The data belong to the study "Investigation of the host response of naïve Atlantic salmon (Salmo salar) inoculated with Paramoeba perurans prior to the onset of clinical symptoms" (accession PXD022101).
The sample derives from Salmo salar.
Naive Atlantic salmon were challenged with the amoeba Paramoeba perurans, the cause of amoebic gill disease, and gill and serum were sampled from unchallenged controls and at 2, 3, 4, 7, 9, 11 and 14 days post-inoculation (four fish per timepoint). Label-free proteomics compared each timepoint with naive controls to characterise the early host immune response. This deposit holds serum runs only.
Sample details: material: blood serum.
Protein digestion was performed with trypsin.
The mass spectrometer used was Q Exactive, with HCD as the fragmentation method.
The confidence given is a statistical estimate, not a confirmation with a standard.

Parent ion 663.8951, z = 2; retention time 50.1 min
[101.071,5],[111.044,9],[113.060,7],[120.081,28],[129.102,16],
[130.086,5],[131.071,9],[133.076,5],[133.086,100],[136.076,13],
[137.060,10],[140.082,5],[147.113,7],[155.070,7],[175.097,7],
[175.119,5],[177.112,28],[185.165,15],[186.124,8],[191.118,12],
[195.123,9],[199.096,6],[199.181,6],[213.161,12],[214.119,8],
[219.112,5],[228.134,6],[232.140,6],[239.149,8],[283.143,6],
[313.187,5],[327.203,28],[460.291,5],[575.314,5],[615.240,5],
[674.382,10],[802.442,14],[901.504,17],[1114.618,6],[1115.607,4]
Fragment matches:
- 175.12: y_1
- 232.14: y_2
- 674.38: y_6
- 802.44: y_7
- 901.50: y_8
- 1114.62: y_10
- 213.16: b_2
- 327.20: b_3
- 185.17: a_2
- 313.19: internal NVV
- 101.07: Q immonium
Top candidate: VLNVVQSILEGR [leaning] or VINVVQSILEGR [doubtful]
I/L variants: identical fragment masses.